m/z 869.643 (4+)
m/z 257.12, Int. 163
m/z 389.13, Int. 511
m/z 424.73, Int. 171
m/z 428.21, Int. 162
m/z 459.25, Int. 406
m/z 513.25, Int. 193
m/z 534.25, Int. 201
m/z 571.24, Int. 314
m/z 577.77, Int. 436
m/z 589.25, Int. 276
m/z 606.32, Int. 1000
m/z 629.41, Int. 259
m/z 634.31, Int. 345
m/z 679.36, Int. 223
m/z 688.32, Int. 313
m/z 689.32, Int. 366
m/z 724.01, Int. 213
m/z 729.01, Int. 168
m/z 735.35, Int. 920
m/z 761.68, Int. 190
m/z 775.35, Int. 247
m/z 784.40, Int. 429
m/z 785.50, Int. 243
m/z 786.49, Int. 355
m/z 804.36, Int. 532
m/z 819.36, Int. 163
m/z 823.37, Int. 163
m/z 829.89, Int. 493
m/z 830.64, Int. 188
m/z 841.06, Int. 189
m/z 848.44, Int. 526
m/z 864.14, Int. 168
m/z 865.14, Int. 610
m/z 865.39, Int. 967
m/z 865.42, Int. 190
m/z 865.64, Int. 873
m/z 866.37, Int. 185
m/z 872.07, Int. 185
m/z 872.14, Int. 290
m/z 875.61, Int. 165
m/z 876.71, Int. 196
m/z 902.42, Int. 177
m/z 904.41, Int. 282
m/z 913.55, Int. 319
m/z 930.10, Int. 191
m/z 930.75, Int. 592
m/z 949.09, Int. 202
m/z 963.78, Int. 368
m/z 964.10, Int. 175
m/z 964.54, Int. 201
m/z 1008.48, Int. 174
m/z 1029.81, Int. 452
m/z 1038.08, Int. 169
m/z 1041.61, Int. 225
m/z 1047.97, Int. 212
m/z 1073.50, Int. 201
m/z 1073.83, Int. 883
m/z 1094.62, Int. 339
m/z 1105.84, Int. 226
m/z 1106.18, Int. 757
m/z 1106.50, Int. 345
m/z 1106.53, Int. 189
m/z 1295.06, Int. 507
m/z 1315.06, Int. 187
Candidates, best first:
#1 C[+57.0215]PMSLVSIHELDDRWPDDDEGC[+57.0215]LEFFHR	very strong, 99%
Bonds covered: 15 of 27 | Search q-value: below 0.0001 | From protein: RING-type domain-containing protein (EDS130_LOCUS12818, A0A814DU48) | Observed mass: 3474.543 Da | Order not shown by the fragments: S4-L5, I8-H9, D12-E20, F26-R28
Peak assignments:
m/z 257.12, Int. 163 unassigned
m/z 389.13, Int. 511 b3+
m/z 424.73, Int. 171 y6++
m/z 428.21, Int. 162 unassigned
m/z 459.25, Int. 406 y3+
m/z 513.25, Int. 193 b9++
m/z 534.25, Int. 201 unassigned
m/z 571.24, Int. 314 b5-H2O+
m/z 577.77, Int. 436 b10++
m/z 589.25, Int. 276 b5+
m/z 606.32, Int. 1000 y4+
m/z 629.41, Int. 259 unassigned
m/z 634.31, Int. 345 b11++
m/z 679.36, Int. 223 unassigned
m/z 688.32, Int. 313 b6+
m/z 689.32, Int. 366 unassigned
m/z 724.01, Int. 213 unassigned
m/z 729.01, Int. 168 unassigned
m/z 735.35, Int. 920 y5+
m/z 761.68, Int. 190 unassigned
m/z 775.35, Int. 247 b7+
m/z 784.40, Int. 429 unassigned
m/z 785.50, Int. 243 unassigned
m/z 786.49, Int. 355 unassigned
m/z 804.36, Int. 532 b20+++
m/z 819.36, Int. 163 unassigned
m/z 823.37, Int. 163 unassigned
m/z 829.89, Int. 493 unassigned
m/z 830.64, Int. 188 unassigned
m/z 841.06, Int. 189 unassigned
m/z 848.44, Int. 526 y6+
m/z 864.14, Int. 168 unassigned
m/z 865.14, Int. 610 p-H2O++++
m/z 865.39, Int. 967 p-NH3++++
m/z 865.42, Int. 190 unassigned
m/z 865.64, Int. 873 p-NH3++++ isotope
m/z 866.37, Int. 185 unassigned
m/z 872.07, Int. 185 unassigned
m/z 872.14, Int. 290 unassigned
m/z 875.61, Int. 165 unassigned
m/z 876.71, Int. 196 b22+++
m/z 902.42, Int. 177 unassigned
m/z 904.41, Int. 282 unassigned
m/z 913.55, Int. 319 unassigned
m/z 930.10, Int. 191 unassigned
m/z 930.75, Int. 592 unassigned
m/z 949.09, Int. 202 unassigned
m/z 963.78, Int. 368 unassigned
m/z 964.10, Int. 175 unassigned
m/z 964.54, Int. 201 unassigned
m/z 1008.48, Int. 174 y7+
m/z 1029.81, Int. 452 y25+++
m/z 1038.08, Int. 169 unassigned
m/z 1041.61, Int. 225 unassigned
m/z 1047.97, Int. 212 unassigned
m/z 1073.50, Int. 201 y26+++
m/z 1073.83, Int. 883 unassigned
m/z 1094.62, Int. 339 unassigned
m/z 1105.84, Int. 226 y27+++
m/z 1106.18, Int. 757 y27+++ isotope
m/z 1106.50, Int. 345 unassigned
m/z 1106.53, Int. 189 unassigned
m/z 1295.06, Int. 507 unassigned
m/z 1315.06, Int. 187 unassigned

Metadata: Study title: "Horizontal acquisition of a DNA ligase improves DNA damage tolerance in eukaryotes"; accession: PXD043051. This sample is of Adineta vaga origin. Sample details: material: whole animal soluble protein extract. Peptides were generated by digestion with trypsin. Acquired on timsTOF Pro.